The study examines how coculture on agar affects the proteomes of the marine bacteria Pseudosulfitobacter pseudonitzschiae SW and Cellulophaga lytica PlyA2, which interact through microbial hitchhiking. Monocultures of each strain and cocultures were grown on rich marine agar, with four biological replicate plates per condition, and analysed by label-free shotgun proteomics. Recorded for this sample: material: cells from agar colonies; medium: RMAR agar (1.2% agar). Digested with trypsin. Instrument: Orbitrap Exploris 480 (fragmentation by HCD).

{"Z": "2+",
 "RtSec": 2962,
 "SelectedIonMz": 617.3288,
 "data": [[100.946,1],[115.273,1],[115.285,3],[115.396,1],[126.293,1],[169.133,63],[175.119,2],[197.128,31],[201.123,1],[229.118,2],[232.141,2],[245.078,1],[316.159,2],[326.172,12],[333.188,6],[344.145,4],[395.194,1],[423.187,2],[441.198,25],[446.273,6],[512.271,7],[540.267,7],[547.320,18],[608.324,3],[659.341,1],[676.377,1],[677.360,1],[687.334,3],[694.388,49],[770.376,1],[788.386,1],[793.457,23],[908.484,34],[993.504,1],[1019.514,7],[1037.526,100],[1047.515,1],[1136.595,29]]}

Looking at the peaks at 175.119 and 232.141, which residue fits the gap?
The interval measures 57.022 and matches glycine (G), residue mass 57.021.

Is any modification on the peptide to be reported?
Nope.

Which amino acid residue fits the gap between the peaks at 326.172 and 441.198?
Measured gap 115.026 versus residue mass 115.027: a match to aspartate (D).

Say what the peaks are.
mz,ion
1037.526,y9
169.133,a2
694.388,y6
908.484,y8
197.128,b2
1136.595,y10
441.198,b4
793.457,y7
547.320,y5
326.172,b3
540.267,b5
1019.514,y9-H2O
512.271,a5
446.273,y4
333.188,y3
344.145,internal-VED
687.334,b6
608.324,prec-H2O²⁺
232.141,y2
175.119,y1
423.187,b4-H2O
316.159,y3-NH3
229.118,internal-VE
245.078,internal-ED
659.341,a6
770.376,b7-H2O
677.360,y6-NH3
788.386,b7
201.123,internal-VE-CO
676.377,y6-H2O

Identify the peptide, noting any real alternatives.
1) PVEDVFTITGR (confidence 99%)

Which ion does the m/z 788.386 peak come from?
m/z 788.386, ion b7, the first 7 residues (PVEDVFT), charge 1+.

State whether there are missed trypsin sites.
None.